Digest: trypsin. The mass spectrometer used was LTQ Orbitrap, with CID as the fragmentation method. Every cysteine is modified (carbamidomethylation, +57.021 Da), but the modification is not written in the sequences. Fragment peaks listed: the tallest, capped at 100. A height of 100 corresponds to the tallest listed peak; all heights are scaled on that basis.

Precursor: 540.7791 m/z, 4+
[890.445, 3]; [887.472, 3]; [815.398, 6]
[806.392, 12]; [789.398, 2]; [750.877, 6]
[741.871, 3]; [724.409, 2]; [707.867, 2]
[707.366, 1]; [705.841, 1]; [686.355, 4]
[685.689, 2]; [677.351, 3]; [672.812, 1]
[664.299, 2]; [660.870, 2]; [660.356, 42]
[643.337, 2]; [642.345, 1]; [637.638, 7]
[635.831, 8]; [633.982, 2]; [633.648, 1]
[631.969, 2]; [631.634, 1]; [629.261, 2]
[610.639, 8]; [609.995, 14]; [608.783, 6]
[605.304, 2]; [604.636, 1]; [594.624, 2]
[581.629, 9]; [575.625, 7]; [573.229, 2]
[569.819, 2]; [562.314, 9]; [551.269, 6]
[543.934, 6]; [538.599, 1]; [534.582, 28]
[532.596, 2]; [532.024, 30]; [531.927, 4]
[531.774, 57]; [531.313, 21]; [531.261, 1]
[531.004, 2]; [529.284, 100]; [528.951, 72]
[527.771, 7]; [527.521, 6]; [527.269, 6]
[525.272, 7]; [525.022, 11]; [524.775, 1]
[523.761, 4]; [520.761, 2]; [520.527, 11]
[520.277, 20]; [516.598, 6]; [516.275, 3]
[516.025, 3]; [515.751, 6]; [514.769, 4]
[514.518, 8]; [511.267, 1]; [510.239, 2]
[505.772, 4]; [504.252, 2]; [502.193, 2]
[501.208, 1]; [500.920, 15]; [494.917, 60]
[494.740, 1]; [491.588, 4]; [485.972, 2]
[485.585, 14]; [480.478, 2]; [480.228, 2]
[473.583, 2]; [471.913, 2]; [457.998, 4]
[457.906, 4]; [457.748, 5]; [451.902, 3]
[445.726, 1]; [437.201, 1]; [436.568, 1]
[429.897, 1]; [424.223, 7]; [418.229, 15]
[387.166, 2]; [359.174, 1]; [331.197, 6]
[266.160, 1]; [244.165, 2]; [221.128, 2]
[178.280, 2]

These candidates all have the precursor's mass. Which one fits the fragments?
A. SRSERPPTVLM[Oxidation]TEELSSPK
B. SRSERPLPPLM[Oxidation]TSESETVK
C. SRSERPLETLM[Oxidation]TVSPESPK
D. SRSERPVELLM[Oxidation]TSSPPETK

A fits best. The matched b and y ions number 21 for A, 2 for B, 3 for C and 1 for D.

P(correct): 99%
What each peak is:
244.165	y2
266.160	y5²⁺
331.197	y3
418.229	y4
424.223	b11³⁺
445.726	y8²⁺
457.906	b12³⁺
500.920	b13³⁺
505.772	b9²⁺
510.239	y9-H2O²⁺
529.284	int. RSER
531.313	y5
543.934	b14³⁺
562.314	b10²⁺
581.629	b15³⁺
610.639	b16³⁺
635.831	b11²⁺
642.345	y6-H2O
660.356	y6
677.351	b12-H2O²⁺
686.355	b12²⁺
741.871	b13-H2O²⁺
750.877	b13²⁺
789.398	y7
806.392	b14-H2O²⁺
815.398	b14²⁺
890.445	y8